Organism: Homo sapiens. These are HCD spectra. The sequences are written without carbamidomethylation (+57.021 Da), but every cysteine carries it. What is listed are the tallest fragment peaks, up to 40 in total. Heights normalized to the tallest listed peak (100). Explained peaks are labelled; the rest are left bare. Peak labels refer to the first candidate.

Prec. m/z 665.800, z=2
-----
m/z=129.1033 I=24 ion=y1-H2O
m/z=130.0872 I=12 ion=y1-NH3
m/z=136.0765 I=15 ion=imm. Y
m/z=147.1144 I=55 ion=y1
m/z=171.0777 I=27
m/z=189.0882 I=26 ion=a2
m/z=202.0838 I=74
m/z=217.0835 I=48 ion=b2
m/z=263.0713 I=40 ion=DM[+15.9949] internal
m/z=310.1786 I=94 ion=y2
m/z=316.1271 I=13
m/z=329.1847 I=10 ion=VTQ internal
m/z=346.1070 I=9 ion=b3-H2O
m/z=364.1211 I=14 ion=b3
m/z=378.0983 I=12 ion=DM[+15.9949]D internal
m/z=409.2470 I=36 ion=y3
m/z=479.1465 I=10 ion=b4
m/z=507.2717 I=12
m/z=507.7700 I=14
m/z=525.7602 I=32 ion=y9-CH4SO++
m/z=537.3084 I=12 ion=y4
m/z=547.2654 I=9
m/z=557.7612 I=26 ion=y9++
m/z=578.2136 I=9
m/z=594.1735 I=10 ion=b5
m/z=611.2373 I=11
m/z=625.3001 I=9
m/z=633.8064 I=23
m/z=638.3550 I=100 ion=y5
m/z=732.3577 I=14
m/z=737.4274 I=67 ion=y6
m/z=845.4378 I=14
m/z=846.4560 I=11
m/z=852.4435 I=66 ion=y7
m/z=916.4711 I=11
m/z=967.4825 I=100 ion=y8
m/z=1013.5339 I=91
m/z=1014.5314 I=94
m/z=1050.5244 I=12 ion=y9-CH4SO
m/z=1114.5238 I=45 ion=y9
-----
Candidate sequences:
1. TDM[+15.9949]DDVTQVYK, 99%
Mods: oxidation on M3 | Formula: C55H87N13O23S | Monoisotopic mass: 1329.5758 Da | Matched intensity: 67% | Protein match: NUAK family SNF1-like kinase 1 (NUAK1, O60285) | Protein's organism: Homo sapiens | Neutral mass: 1329.585 Da | Order taken from the database: T1-D2